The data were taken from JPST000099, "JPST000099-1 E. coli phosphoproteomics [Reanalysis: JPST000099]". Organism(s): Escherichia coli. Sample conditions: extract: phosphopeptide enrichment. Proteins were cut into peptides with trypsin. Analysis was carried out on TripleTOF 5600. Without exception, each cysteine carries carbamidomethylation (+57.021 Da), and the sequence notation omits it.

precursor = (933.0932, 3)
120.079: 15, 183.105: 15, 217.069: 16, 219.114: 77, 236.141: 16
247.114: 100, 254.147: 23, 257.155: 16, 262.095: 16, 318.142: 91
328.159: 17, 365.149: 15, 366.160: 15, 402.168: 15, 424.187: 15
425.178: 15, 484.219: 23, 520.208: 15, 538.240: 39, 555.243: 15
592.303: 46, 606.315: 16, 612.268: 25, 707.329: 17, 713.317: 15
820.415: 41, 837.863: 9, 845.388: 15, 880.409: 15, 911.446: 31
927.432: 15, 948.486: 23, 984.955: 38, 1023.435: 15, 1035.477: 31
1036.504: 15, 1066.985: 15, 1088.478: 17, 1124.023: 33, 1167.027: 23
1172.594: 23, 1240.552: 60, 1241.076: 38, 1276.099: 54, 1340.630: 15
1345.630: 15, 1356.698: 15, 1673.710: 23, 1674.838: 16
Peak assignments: y9 (1035.48); y15++ (837.86); y17++ +FF (984.96); y20++ +SNY (1167.03); y21++ +F (1240.55); b2 +M[Oxidation]V (247.11); b3 +A (318.14); a2 (219.11); int. SNY (365.15); imm F (120.08)
ID: M[Oxidation]VAFSNYFFDTTQGHSQIN[Deamidated]GCTVR [40%]; anything else [60%]
Precursor neutral mass: 2796.258 Da